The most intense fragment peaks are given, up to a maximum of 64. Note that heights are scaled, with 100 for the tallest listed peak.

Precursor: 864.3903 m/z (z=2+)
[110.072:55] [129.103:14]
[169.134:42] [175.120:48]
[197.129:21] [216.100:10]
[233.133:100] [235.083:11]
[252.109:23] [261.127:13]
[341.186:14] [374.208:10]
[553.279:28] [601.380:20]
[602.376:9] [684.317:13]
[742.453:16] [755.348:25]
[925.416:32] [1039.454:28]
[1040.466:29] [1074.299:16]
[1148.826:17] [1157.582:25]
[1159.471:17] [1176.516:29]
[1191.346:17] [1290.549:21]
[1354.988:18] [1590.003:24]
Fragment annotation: y1 +R = 175.120 | y4 +YSQ = 553.279 | y5 +M = 684.317 | y6 +A = 755.348 | b2 +M[Oxidation]I = 261.127 | b3 +I = 374.208 | y8-CH4SO = 925.416 | y10-CH4SO = 1176.516 | b2-CH4SO = 197.129 | a2 = 233.133 | H immonium = 110.072
Call: M[Oxidation]IINHNM[Oxidation]SAMYSQR - 90%
Mods: oxidation on M1 and oxidation on M7; Calculated monoisotopic mass: 1726.7589 Da; Precursor mass error: +4.1 ppm; Intensity explained: 50%; Cleavages seen: 6 of 13; Precursor neutral mass: 1726.766 Da

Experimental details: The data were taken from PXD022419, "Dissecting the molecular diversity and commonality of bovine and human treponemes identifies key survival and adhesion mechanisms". Sample details: organism: Treponema sp. T19; material: cell pellet. Proteins were cut into peptides with trypsin. The peptides were measured on Q Exactive.